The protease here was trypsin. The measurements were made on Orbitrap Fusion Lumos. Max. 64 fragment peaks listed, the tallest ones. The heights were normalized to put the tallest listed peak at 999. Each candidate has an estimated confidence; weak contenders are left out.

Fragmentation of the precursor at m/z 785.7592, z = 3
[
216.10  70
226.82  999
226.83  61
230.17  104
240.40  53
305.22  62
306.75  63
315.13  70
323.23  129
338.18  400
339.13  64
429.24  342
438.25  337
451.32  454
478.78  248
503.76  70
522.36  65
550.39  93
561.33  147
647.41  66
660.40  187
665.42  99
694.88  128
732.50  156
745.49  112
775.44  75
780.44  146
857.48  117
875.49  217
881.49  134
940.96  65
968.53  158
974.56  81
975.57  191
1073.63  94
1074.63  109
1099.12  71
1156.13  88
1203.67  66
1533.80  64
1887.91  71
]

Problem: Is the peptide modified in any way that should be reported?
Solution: Yes, the peptide bears a TMTpro tag on the N-terminus, formylation on S14 and a TMTpro tag on K16.

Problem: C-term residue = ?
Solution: Lysine, i.e. K.

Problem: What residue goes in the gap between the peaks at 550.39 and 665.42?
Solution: Peak-to-peak difference 115.03; matches serine (S) with formylation, residue mass 115.03.

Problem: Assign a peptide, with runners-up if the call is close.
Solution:
- [+304.2071]-QQVNTVVENASTDS[+27.9949]VK[+304.2071]: strong, 90%

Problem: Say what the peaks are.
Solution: 305.22 (whole tag), 315.13 (int(ENA)), 451.32 (y1), 550.39 (y2), 561.33 (b2), 647.41 (y3-H2O), 660.40 (b3), 665.42 (y3), 780.44 (y4), 857.48 (b5-H2O), 875.49 (b5), 881.49 (y5), 968.53 (y6), 974.56 (b6), 1073.63 (b7), 1074.63 (b7 M+1)

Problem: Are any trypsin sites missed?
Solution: There are none.